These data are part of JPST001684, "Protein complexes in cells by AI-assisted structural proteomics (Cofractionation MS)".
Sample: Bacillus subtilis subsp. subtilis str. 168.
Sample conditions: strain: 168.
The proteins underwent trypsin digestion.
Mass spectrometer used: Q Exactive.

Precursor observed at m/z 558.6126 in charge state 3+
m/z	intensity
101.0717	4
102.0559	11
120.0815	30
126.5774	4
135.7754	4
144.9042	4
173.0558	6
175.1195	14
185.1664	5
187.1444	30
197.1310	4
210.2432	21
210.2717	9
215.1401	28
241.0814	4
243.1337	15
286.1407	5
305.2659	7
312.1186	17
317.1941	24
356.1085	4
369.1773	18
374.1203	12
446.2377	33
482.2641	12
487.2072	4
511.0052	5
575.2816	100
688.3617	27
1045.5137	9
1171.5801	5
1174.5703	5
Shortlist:
1) GDITIEEDLIEEAAR - 99%
Modified residues: none
Chemical formula: C70H116N18O29
Calculated monoisotopic mass: 1672.8156 Da
Mass error: +0.2 ppm
Bond coverage: 9 of 14
From protein: Phenylalanine--tRNA ligase beta subunit (pheT, P17922)
Residues: 461-475
Labelled peaks: 102.0559 (imm(E)), 173.0558 (b2), 175.1195 (y1), 187.1444 (int(IT-CO)), 197.1310 (int(IT-H2O)), 215.1401 (int(IT)), 243.1337 (int(IE)), 286.1407 (b3), 317.1941 (y3), 356.1085 (int(EED-H2O)), 369.1773 (b4-H2O), 374.1203 (int(EED)), 446.2377 (y4), 482.2641 (b5-H2O), 487.2072 (int(IEED)), 575.2816 (y5), 688.3617 (y6), 1045.5137 (y9), 1174.5703 (y10)